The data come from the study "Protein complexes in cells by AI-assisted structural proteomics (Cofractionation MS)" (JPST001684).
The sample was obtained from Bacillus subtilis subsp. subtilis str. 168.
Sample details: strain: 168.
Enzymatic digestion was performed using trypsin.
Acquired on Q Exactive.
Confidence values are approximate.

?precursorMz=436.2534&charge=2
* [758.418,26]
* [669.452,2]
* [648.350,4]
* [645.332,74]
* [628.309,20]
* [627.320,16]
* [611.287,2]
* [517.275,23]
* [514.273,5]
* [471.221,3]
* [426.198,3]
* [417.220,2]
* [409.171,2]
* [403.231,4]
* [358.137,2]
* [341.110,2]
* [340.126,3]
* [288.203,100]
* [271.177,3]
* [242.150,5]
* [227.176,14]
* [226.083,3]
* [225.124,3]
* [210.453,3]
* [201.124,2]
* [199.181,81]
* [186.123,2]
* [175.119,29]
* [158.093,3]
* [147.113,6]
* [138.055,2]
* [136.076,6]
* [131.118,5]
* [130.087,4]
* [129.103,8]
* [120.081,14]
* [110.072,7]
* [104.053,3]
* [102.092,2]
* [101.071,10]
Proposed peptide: LLQNDIR
Confidence in the match: secure
Formula: C37H66N12O12 | Calculated monoisotopic mass: 870.4923 Da | Share of listed intensity explained: 81%
Annotation: immonium Q 101.071; y(1)-NH3 158.093; y(1) 175.119; a(2) 199.181; b(2) 227.176; internal LQ 242.150; y(2)-NH3 271.177; y(2) 288.203; internal QND 358.137; y(3) 403.231; internal LQND 471.221; y(4) 517.275; y(5)-H2O 627.320; y(5)-NH3 628.309; y(5) 645.332; y(6) 758.418